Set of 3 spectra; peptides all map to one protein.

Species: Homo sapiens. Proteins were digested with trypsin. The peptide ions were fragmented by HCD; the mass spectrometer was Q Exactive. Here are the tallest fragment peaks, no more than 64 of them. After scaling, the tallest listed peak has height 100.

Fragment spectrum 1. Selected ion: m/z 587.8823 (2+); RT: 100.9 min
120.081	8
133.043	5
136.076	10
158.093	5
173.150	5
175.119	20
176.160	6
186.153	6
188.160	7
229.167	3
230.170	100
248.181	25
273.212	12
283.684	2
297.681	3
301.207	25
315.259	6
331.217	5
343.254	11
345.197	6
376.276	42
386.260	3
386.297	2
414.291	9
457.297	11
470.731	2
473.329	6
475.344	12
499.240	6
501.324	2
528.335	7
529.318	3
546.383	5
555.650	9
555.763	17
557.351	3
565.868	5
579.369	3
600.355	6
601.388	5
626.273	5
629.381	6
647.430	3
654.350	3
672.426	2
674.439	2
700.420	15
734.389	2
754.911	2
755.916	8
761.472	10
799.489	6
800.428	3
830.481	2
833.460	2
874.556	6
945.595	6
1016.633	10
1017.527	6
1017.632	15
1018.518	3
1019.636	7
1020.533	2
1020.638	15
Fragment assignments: 230.170: whole tag, 273.212: a(1), 301.207: b(1), 376.276: y(1), 386.297: a(2), 414.291: b(2), 475.344: y(2), 528.335: b(3), 546.383: y(3), 579.369: prec-NH3(2+), 601.388: a(4), 629.381: b(4), 647.430: y(4), 672.426: a(5), 700.420: b(5), 761.472: y(5), 799.489: b(6), 874.556: y(6)
Assignment: (tmt)-AINTAVK(tmt)
Reliability: 0.99

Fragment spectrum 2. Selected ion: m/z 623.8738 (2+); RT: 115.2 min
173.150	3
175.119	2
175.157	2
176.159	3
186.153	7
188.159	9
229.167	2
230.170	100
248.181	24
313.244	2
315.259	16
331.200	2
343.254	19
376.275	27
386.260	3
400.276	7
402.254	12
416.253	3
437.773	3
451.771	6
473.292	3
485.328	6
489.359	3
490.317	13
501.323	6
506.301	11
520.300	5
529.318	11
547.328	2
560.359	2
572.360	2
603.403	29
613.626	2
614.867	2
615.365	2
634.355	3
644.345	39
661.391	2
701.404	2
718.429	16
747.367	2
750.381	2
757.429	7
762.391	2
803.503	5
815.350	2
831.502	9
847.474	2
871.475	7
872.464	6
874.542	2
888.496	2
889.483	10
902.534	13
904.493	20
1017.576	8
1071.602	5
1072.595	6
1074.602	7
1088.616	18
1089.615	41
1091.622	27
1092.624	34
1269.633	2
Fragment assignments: 230.170: whole tag, 315.259: a(1), 343.254: b(1), 376.275: y(1), 400.276: b(2), 473.292: y(2)-NH3, 490.317: y(2), 501.323: a(3), 529.318: b(3), 603.403: y(3), 614.867: prec-H2O(2+), 615.365: prec-NH3(2+), 644.345: b(4), 701.404: y(4)-NH3, 718.429: y(4), 757.429: b(5), 847.474: y(5), 871.475: b(6), 904.493: y(6)
Assignment: (tmt)-LGEDLNK(tmt)
Reliability: 0.99

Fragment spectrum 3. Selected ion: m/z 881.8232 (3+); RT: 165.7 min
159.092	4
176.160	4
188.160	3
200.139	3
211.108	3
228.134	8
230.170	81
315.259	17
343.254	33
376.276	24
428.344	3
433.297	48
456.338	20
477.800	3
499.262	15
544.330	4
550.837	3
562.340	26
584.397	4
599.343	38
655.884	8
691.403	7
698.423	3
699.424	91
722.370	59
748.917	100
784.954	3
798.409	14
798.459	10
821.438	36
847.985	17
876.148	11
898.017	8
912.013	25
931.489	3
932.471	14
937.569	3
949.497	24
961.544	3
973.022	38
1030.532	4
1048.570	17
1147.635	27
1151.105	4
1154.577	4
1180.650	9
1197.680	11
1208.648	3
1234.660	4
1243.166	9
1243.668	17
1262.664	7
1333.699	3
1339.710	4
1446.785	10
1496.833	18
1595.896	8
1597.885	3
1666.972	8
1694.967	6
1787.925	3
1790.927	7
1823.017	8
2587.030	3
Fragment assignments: 200.139: int(VQ-CO), 228.134: int(VQ), 230.170: whole tag, 315.259: a(1), 343.254: b(1), 376.276: y(1), 428.344: a(2), 433.297: y(2), 456.338: b(2), 477.800: b(6)(2+), 499.262: int(QDVR), 544.330: y(3)-H2O, 562.340: y(3), 584.397: b(3), 599.343: b(8)(2+), 655.884: b(9)(2+), 691.403: b(10)(2+), 699.424: b(4), 722.370: y(4), 748.917: b(11)(2+), 821.438: y(5), 847.985: b(13)(2+), 876.148: prec-NH3(3+), 912.013: b(14)(2+), 931.489: y(6)-H2O, 932.471: y(6)-NH3, 937.569: b(6)-NH3, 949.497: y(6), 961.544: b(15)(2+), 973.022: y(15)(2+), 1030.532: y(16)(2+), 1048.570: y(7), 1147.635: y(8), 1151.105: y(18)(2+), 1180.650: b(8)-NH3, 1197.680: b(8), 1262.664: y(9), 1333.699: y(10), 1446.785: y(11), 1496.833: b(11), 1595.896: b(12), 1666.972: a(13), 1694.967: b(13), 1823.017: b(14)
Assignment: (tmt)-LLQDVRQDLADVVQVC(cam)EGK(tmt)
Reliability: 0.99

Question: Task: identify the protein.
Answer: Cytoplasmic dynein 1 heavy chain 1 (DYNC1H1, Q14204).